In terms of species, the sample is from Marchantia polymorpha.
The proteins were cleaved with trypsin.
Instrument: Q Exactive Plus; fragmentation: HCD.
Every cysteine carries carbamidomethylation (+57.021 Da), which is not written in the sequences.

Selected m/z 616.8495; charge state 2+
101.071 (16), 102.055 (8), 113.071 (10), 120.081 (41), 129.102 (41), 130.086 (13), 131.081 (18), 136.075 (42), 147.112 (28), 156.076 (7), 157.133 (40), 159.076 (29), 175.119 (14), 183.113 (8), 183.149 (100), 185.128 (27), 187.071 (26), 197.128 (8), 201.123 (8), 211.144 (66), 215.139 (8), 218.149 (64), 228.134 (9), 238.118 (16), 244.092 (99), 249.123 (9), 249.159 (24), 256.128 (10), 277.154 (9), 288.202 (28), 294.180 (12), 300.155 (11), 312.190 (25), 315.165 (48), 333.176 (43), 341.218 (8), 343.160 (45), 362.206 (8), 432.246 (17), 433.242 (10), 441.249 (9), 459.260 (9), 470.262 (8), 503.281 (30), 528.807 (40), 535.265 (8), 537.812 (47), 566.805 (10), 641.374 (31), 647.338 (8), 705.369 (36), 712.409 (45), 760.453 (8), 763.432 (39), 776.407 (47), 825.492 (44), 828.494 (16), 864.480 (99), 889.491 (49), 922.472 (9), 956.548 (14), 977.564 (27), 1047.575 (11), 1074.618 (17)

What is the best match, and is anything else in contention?
GTPLTFIAVN(+0.98)AK - 99%

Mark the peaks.
120.081 = F immonium | 129.102 = y1-H2O | 130.086 = y1-NH3 | 131.081 = a2 | 147.112 = y1 | 159.076 = b2 | 201.123 = y2-NH3 | 218.149 = y2 | 228.134 = a3 | 238.118 = b3-H2O | 256.128 = b3 | 294.180 = int(TPL-H2O) | 312.190 = int(TPL) | 315.165 = y3-H2O | 333.176 = y3 | 362.206 = int(LTF) | 432.246 = y4 | 433.242 = int(TFIA) | 459.260 = int(PLTF) | 470.262 = b5 | 503.281 = y5 | 528.807 = y10-H2O++ | 537.812 = y10++ | 763.432 = y7 | 864.480 = y8 | 977.564 = y9 | 1074.618 = y10

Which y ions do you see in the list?
y1, y2, y3, y4, y5, y7, y8, y9 and y10.

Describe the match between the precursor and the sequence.
We calculate m/z 616.8479, so the error is +2.6 ppm.

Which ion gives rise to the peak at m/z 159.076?
Ion b2 is the peak at m/z 159.076: the first 2 residues (GT), charge 1+.

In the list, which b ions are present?
b2, b3 and b5.